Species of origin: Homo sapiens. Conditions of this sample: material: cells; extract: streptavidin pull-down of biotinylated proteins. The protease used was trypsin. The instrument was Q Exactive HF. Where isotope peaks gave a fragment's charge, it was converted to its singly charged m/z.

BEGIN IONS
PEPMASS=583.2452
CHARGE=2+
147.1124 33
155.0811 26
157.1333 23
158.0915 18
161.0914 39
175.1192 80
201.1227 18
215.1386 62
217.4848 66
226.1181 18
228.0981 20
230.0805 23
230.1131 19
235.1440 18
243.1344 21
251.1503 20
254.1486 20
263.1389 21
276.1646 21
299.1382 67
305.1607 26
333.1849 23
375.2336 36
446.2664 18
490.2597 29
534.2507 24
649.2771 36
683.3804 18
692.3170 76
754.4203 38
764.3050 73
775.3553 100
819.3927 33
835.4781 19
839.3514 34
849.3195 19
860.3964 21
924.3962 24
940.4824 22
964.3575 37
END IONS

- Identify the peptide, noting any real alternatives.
  YYM[Oxidation]SDDISR
Probability: 0.99

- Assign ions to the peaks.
  158.0915 -> y(1)-NH3 | 175.1192 -> y(1) | 299.1382 -> a(2) | 375.2336 -> y(3) | 490.2597 -> y(4) | 692.3170 -> y(6) | 775.3553 -> y(7)-CH4SO | 839.3514 -> y(7)

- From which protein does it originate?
  Transcriptional regulator ATRX (ATRX, P46100), residues 203 to 211.